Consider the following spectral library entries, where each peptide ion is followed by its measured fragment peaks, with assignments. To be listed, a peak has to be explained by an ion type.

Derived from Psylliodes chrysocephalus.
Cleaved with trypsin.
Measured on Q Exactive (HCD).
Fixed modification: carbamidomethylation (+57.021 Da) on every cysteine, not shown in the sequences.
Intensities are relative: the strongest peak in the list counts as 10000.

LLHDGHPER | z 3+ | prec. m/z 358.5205
86.097/10000 [imm(L/I)]  110.071/5767 [imm(H)]  175.118/1744 [y1]  199.181/5210 [a2]  201.110/1567 [y3++]  253.094/1792 [int. HD]  283.132/4299 [y7+++]  355.661/1462 [y6++]
401.213/4612 [y3]  415.187/1127 [y7-H2O++]  424.194/9346 [y7++]  480.735/1302 [y8++]  595.295/2169 [y5]
Reliability: 99%

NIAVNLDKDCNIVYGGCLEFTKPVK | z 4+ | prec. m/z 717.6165
197.128/262 [int. PV]  200.139/10000 [a2]  201.123/340 [int. LD-CO]  213.159/558 [int. IV]  228.134/4397 [b2]  229.117/623 [int. LD]  275.081/342 [int. CN]  278.114/331 [int. YGG]
282.145/371 [b3-NH3]  285.156/769 [int. AVN]  299.171/2869 [b3]  343.234/1890 [y3]  357.214/1543 [int. LDK]  376.221/583 [int. IVY]  398.239/536 [b4]  471.331/645 [y4]
481.292/262 [y8++]  572.278/1090 [b10++]  572.376/561 [y5]  589.818/563 [y10++]  618.328/1697 [y11++]  677.319/428 [b12-NH3++]  699.859/3572 [y12++]  719.451/1184 [y6]
749.394/1649 [y13++]  824.078/777 [y21+++]  831.463/375 [y7-NH3]  848.491/1196 [y7]  857.098/575 [y22+++]  880.782/864 [y23+++]  961.585/792 [y8]  1000.483/359 [y17++]
1064.528/315 [y18++]  1121.595/353 [y9]  1122.045/298 [y19++]  1122.551/637 [y19++ iso1]  1143.543/1100 [b10]  1178.610/822 [y10]  1235.642/3093 [y11]  1398.708/3245 [y12]
1497.779/934 [y13]
Reliability: 99%

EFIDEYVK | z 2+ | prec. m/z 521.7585
84.045/314 [imm(E-H2O)]  84.081/536 [imm(K-NH3)]  86.097/10000 [imm(L/I)]  102.055/534 [a1]  120.081/2532 [imm(F)]  129.102/1006 [y1-H2O]  130.086/1068 [y1-NH3]  136.076/1225 [imm(Y)]
147.113/2561 [y1]  201.122/371 [int. ID-CO]  229.118/852 [int. ID]  235.143/245 [int. YV-CO]  245.077/1398 [int. DE]  246.181/1388 [y2]  249.123/3479 [a2]  259.107/963 [b2-H2O]
263.140/101 [int. YV]  277.118/768 [b2]  293.111/315 [int. EY]  358.161/680 [int. IDE]  372.189/348 [b3-H2O]  383.703/497 [y6++]  408.139/1785 [int. DEY]  409.244/1339 [y3]
487.217/403 [b4-H2O]  507.210/458 [int. DEYV]  538.286/1416 [y4]  653.314/6079 [y5]  766.397/2340 [y6]  913.461/124 [y7]
Reliability: 99%

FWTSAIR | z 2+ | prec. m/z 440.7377
86.097/1011 [imm(L/I)]  120.081/8506 [imm(F)]  159.091/1956 [imm(W)]  175.118/1306 [y1]  185.130/101 [int. AI]  242.112/117 [int. TSA-H2O]  260.125/129 [int. TSA]  265.158/459 [y5-H2O++]
271.177/410 [y2-NH3]  288.202/307 [y2]  306.160/4705 [a2]  334.153/1566 [b2]  358.197/118 [y6-H2O++]  358.689/596 [y6-NH3++]  359.240/535 [y3]  367.202/438 [y6++]
431.731/182 [p-H2O++]  432.231/192 [p-H2O++ iso1]  446.271/2357 [y4]  529.308/318 [y5-H2O]  547.319/10000 [y5]  715.385/270 [y6-H2O]  733.398/1340 [y6]
Reliability: 99%